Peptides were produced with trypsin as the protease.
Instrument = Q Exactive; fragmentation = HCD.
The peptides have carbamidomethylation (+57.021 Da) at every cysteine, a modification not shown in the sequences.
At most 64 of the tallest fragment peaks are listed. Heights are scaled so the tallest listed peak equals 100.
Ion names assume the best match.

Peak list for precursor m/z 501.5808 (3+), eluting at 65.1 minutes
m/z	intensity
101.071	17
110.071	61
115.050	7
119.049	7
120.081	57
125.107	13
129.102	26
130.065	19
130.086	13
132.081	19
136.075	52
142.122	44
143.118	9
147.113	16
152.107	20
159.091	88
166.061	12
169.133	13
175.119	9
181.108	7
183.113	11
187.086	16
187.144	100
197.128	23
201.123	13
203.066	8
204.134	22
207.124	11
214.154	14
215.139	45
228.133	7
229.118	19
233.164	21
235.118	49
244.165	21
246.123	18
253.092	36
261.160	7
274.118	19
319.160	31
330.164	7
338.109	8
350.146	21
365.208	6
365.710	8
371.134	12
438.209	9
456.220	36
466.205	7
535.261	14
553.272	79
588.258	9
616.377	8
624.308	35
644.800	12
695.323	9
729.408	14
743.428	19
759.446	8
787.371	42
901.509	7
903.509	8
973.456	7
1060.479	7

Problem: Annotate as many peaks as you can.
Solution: [(110.07, "imm H"), (129.10, "y1-H2O"), (130.09, "y1-NH3"), (136.08, "imm Y"), (147.11, "y1"), (159.09, "imm W"), (187.14, "a2"), (197.13, "b2-H2O"), (201.12, "int. LD-CO"), (203.07, "int. DS"), (204.13, "y2"), (207.12, "int. PH-CO"), (215.14, "b2"), (229.12, "int. LD"), (235.12, "int. PH"), (246.12, "int. SW-CO"), (253.09, "int. HN[Deamidated]"), (274.12, "int. SW"), (319.16, "y3"), (330.16, "int. TLD"), (350.15, "int. PHN[Deamidated]"), (438.21, "y4-H2O"), (456.22, "y4"), (553.27, "y5"), (588.26, "y10^2"), (624.31, "y6"), (644.80, "y11^2"), (695.32, "y12^2"), (787.37, "y7"), (973.46, "y8"), (1060.48, "y9")]

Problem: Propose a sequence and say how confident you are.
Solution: LTLDSWYAPHN[Deamidated]GK
ID confidence: confident, 99%
Alternative assignments: n/a